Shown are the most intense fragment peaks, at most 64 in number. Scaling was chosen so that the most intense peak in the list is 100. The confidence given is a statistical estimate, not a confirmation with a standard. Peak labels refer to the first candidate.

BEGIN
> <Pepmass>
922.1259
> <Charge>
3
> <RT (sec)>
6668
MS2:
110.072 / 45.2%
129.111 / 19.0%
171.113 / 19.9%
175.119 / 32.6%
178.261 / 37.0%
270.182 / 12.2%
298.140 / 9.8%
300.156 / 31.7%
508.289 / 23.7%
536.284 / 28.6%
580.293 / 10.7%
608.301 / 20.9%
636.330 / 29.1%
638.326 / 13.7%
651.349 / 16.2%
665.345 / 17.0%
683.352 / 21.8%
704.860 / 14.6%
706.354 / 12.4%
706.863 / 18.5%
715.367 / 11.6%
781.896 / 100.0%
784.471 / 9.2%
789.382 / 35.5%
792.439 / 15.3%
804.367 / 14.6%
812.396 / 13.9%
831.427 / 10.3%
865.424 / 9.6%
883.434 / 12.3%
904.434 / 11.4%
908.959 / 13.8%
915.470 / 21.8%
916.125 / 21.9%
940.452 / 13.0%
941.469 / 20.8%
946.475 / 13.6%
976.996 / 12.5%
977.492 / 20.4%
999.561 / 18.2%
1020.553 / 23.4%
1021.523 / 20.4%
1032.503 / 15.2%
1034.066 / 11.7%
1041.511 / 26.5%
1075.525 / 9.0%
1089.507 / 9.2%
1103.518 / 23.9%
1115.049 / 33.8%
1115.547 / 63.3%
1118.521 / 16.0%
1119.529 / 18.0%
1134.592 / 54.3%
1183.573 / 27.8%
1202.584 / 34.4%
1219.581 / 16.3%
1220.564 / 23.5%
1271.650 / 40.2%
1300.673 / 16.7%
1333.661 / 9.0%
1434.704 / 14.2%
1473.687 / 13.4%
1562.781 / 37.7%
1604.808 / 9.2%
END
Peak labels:
* 110.072 = immonium H
* 171.113 = b2
* 175.119 = y1
* 300.156 = b3
* 508.289 = a5
* 536.284 = b5
* 636.330 = y11^2
* 665.345 = b6-18
* 683.352 = b6
* 704.860 = y12^2
* 781.896 = y14^2
* 792.439 = y7
* 812.396 = b7
* 831.427 = y15^2
* 865.424 = b8-18
* 883.434 = b8
* 916.125 = precursor-18^3
* 940.452 = b9
* 941.469 = y17^2
* 976.996 = y18^2
* 977.492 = y18^2 iso1
* 1020.553 = y9
* 1032.503 = y19-18^2
* 1041.511 = y19^2
* 1075.525 = a10
* 1103.518 = b10
* 1115.049 = y20^2
* 1115.547 = y20^2 iso1
* 1134.592 = y10
* 1183.573 = y21^2
* 1202.584 = b11
* 1271.650 = y11
* 1562.781 = y14
Peptide matches:
1) VAEVHFEAGYVPGHHNVESFAQAIR (near certain, 99%)
Molecular formula: C125H182N36O36
Calculated monoisotopic mass: 2763.3517 Da
Precursor mass error: +1.5 ppm
Explained intensity: 64%
Cleavages seen: 16 of 24
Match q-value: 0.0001
Neutral mass: 2763.356 Da
Order not fixed by the main ion series: V1-A2, P12-G13, V17-E18, S19-I24

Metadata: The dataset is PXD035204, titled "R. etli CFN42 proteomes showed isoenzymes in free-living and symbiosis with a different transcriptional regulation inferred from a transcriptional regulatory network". Sample: Rhizobium etli CFN 42. The sample: strain: CFN42; material: free-living cells; setting: free-living culture; time: 6 h growth; medium: minimal medium with ammonium chloride and succinate. Peptides were produced with trypsin as the protease. MS2 spectra: HCD, acquired on LTQ.